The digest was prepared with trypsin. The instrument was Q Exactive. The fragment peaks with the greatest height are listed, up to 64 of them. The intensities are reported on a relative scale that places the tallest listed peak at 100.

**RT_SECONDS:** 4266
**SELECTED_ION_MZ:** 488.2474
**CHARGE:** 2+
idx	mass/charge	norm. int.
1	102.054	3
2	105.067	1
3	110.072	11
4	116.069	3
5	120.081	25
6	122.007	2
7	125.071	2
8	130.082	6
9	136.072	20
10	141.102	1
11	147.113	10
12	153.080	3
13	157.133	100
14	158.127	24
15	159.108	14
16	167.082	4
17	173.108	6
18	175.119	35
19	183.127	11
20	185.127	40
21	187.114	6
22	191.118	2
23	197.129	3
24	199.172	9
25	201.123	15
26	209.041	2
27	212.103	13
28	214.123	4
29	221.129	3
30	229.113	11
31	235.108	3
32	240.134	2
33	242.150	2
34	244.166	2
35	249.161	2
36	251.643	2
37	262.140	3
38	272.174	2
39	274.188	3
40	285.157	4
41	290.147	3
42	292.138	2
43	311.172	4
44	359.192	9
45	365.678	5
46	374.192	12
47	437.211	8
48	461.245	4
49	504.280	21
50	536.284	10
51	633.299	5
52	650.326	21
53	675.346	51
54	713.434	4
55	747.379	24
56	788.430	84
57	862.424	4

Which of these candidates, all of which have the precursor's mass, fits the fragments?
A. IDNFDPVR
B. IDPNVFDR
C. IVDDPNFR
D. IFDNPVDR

The answer is B.

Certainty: almost certain
Identified fragments: 175.12 is y_1, 120.08 is immonium F, 747.38 is y_6, 650.33 is y_5, 201.12 is a_2, 374.19 is y_6^2, 536.28 is y_4, 437.21 is y_3, 633.30 is y_5-NH3, 365.68 is y_6-NH3^2, 311.17 is internal-PNV, 290.15 is y_2